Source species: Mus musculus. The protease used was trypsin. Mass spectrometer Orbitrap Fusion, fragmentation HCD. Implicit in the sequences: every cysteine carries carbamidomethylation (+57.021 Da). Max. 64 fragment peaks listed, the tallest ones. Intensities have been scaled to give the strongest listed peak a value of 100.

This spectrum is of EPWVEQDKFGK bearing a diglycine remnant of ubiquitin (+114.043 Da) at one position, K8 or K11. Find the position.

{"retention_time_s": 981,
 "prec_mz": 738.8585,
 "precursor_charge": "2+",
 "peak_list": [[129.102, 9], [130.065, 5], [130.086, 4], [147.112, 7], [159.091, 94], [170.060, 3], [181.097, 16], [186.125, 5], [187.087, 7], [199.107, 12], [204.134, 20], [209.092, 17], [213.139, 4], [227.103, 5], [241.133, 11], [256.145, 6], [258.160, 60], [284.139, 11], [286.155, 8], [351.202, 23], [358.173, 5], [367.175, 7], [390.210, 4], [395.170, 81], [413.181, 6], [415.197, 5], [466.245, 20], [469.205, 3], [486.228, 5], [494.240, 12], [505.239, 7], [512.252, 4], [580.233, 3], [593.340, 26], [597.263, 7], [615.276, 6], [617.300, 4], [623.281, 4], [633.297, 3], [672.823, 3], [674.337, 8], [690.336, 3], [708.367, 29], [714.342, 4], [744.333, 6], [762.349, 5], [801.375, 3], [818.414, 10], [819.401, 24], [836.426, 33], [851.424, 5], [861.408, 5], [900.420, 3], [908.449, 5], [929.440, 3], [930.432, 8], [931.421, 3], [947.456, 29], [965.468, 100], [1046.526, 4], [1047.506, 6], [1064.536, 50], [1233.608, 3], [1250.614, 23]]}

Ion(s) y1 at 147.112, y2 at 204.134 and y3 at 351.202: match for K8, no match for K11. The site of modification is K8; the peptide is EPWVEQDK(+114.04)FGK.

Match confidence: 99%
Ion assignments: y1-H2O (129.10), y1-NH3 (130.09), y1 (147.11), W immonium (159.09), y2-H2O (186.13), a2 (199.11), y2 (204.13), b2-H2O (209.09), b2 (227.10), int. PW-CO (256.15), int. WV-CO (258.16), int. PW (284.14), int. WV (286.16), y3 (351.20), int. DK(+114.04) (358.17), int. K(+114.04)F (390.21), b3-H2O (395.17), b3 (413.18), int. WVE (415.20), int. QDK(+114.04) (486.23), b4-H2O (494.24), int. DK(+114.04)F (505.24), b4 (512.25), y4 (593.34), int. EQDK(+114.04) (615.28), y9-NH3^2+ (617.30), b5-H2O (623.28), int. QDK(+114.04)F (633.30), y10^2+ (674.34), y5 (708.37), y6-H2O (818.41), y6-NH3 (819.40), y6 (836.43), y7-H2O (947.46), y7 (965.47), y8-H2O (1046.53), y8-NH3 (1047.51), y8 (1064.54), y9 (1250.61)